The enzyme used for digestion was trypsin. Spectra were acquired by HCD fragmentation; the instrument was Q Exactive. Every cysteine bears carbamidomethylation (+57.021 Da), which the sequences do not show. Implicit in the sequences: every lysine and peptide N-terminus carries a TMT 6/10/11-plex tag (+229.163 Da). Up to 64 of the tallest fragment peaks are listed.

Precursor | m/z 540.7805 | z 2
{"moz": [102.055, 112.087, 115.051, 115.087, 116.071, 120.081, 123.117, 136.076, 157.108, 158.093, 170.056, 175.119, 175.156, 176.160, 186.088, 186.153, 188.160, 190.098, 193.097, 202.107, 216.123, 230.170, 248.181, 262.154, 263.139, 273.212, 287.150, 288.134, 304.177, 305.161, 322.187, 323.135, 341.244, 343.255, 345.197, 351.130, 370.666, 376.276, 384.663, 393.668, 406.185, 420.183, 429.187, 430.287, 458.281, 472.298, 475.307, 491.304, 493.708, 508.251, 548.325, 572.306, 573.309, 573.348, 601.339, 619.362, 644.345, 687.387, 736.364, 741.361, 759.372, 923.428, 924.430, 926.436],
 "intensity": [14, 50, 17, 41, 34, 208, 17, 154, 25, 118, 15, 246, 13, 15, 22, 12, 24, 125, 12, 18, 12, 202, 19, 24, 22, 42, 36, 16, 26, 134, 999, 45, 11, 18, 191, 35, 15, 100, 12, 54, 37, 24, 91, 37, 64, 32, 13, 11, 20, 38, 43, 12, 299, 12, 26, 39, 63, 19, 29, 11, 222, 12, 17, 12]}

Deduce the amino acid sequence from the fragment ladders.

With m/z 540.7805 and charge 2+, the precursor has a neutral mass of 1079.546 Da.

In the y series, reading runs from the C-terminus and begins at water plus a proton (19.018):
y1 175.119: +156.101 = R
y2 322.187: +147.068 = F
y 508.251: +186.064 = a gap (could be W, or A + D, or E + G, in either order)
y 736.364: +228.113 = a gap (could be D + L/I, or E + V, or M + P, in either order)
Gap between the last y ion and the whole peptide (MH+): 344.19 = D with the terminal +229.16

Reading the b ions from the N-terminus, with a proton (1.007) as the start:
b1 345.197: +344.190 = D with the terminal +229.16
b2 458.281: +113.084 = L/I
b3 573.309: +115.028 = D
b4 644.345: +71.036 = A
b5 759.372: +115.027 = D
Remainder from the last b ion to MH+ minus water: 303.17 = a gap (could be F + R, in either order)

DLDADFR is the matched peptide, and its calculated mass is 1079.545 Da. The ladders do not distinguish L from I.

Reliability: confident, 99%
Peak identities: y1 +R 175.119; y2 +F 322.187; y4 +AD 508.251; y6 +LD 736.364; b1 +D 345.197; b2 +L 458.281; b3 +D 573.309; b4 +A 644.345; b5 +D 759.372; y1-H2O 157.108; y1-NH3 158.093; y2-H2O 304.177; y2-NH3 305.161; b5-H2O 741.361; a2 430.287; imm(R-NH3) 112.087; imm(F) 120.081; tag ion 230.170